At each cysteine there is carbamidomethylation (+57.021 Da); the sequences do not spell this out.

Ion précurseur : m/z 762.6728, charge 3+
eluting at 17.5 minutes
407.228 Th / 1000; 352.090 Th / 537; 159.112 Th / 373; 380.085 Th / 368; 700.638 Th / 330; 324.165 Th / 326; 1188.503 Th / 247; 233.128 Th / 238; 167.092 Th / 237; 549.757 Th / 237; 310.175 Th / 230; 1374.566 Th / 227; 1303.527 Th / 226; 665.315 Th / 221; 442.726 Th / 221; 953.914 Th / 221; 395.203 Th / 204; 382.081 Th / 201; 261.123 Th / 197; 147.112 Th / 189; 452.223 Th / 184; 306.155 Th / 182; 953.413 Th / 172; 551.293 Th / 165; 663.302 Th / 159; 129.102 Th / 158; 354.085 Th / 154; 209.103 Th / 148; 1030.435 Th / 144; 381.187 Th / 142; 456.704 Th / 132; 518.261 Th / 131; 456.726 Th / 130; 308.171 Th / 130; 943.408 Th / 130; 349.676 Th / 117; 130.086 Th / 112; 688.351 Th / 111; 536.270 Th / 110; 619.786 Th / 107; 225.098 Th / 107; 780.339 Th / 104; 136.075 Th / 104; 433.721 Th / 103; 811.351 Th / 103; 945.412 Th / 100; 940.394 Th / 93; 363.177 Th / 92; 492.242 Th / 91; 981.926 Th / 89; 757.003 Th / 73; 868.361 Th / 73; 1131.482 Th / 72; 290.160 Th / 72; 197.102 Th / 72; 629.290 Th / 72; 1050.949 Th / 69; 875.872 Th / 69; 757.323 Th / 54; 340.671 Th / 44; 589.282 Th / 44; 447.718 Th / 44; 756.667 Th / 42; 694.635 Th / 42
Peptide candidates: not identified
Observed mass: 2284.997 Da

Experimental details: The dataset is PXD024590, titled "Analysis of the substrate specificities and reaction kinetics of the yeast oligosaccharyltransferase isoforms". The biological source of the sample is Saccharomyces cerevisiae. Sample details: strain: BY4742 derivative; material: purified oligosaccharyltransferase complex; genotype: OST3 complex only (ost6 deletion, OST3 overexpression, OST4-1D4 tag); extract: tryptic peptides, EndoH deglycosylated. Digestion was done with trypsin. Setup: Q Exactive, HCD.